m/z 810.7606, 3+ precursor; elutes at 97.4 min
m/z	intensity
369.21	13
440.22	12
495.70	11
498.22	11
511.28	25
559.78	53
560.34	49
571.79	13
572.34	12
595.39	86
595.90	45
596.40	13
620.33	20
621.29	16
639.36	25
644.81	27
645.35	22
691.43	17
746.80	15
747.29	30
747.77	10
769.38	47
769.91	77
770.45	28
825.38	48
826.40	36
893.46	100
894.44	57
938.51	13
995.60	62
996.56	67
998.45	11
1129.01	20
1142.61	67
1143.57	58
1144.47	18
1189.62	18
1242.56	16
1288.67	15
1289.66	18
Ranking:
- (+304.21)-MAIASDPAGAVFGIWQAAGHR - very high
Mass error: +0.0 ppm | Share of listed intensity explained: 65% | Bonds covered: 15 of 20 | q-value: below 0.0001 | Taxon: Streptomyces formicae | Measured neutral mass: 2429.260 Da
Fragment assignments: 893.46 (b6) | 595.39 (b10²⁺) | 1142.61 (y10) | 995.60 (y9) | 1143.57 (y10 isotope) | 894.44 (b6 isotope) | 559.78 (b9²⁺) | 825.38 (y7) | 769.38 (y15²⁺) | 747.29 (b13²⁺) | 644.81 (b11²⁺) | 639.36 (y6) | 511.28 (y5) | 1129.01 (b20²⁺) | 620.33 (b3) | 1189.62 (b10) | 691.43 (b4) | 1288.67 (b11) | 938.51 (y8) | 369.21 (y3) | 571.79 (y10²⁺) | 440.22 (y4) | 998.45 (y20²⁺) | 498.22 (y9²⁺)

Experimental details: Organism: Streptomyces formicae. The sample: material: whole-cell biomass; medium: SFM agar; time: 5 days growth. Protein cleavage by trypsin. Instrument and fragmentation method: Orbitrap Eclipse, CID. The fragment scans are low resolution (about ±0.5 m/z).